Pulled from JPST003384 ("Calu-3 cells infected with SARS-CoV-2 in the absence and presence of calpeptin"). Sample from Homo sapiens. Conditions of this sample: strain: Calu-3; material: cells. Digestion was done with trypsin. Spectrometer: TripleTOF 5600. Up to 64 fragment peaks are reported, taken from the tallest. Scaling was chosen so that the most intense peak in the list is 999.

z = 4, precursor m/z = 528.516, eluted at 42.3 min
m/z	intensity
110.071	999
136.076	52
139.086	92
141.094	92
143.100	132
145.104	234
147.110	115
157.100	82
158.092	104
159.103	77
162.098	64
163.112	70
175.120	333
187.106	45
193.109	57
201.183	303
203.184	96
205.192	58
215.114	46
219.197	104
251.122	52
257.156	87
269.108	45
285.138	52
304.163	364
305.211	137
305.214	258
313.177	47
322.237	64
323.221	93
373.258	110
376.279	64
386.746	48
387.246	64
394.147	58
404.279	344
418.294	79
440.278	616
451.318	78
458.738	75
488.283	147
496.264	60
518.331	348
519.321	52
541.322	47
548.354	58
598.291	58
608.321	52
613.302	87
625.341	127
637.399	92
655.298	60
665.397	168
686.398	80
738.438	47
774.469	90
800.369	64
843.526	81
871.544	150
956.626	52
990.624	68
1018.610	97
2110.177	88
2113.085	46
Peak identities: 175.120 y1 +R, 304.163 y2 +E, 458.738 y8²⁺, 655.298 y11²⁺ +MFD, 404.279 b1 +[+304.2054]-V, 518.331 b2 +N, 665.397 b3 +F, 598.291 b7²⁺, 158.092 y1-NH3, 800.369 y7-NH3, 376.279 a1, 637.399 a3, 394.147 MFD internal, 110.071 H immonium, 305.214 intact tag
Call: [+304.2054]-VNFHMFDVGGQRDER
Reliability: 0.99
Formula: C84[13C]7H139N28[15N]O27S | Theoretical neutral mass: 2110.0321 Da | Backbone bonds with an ion: 7 of 14 | Measured neutral mass: 2110.035 Da | Order taken from the database: M5-D7, V8-D13